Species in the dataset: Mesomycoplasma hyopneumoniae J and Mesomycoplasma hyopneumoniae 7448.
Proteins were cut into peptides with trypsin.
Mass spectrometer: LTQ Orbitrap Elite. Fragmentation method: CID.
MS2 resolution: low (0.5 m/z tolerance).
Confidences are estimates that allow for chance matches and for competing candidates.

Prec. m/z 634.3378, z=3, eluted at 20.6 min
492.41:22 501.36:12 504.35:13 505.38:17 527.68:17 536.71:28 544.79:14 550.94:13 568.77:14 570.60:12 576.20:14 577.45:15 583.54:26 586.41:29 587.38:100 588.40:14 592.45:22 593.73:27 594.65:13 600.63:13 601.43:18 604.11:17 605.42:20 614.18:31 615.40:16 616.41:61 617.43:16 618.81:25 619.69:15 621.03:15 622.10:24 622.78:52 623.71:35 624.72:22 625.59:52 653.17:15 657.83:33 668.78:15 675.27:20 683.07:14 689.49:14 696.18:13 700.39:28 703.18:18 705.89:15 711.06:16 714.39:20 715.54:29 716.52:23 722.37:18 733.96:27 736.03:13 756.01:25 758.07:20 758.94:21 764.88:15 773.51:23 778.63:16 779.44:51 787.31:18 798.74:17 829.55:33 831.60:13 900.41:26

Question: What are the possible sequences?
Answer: STKAGNDILTAEIPNASAK
Estimated confidence: very high
Alternative assignments: none close

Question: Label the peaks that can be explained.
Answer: {"y6": 587.38, "y7": 700.39, "y8": 829.55, "y12²⁺": 614.18, "b8": 787.31, "b12²⁺": 601.43, "b13²⁺": 657.83, "y10²⁺ or b10²⁺": 501.36, "y9 or b9": 900.41, "y6 isotope": 588.40}

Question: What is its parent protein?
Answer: DNA-directed RNA polymerase subunit beta (rpoB, Q4A969, Mesomycoplasma hyopneumoniae), residues 818 to 836.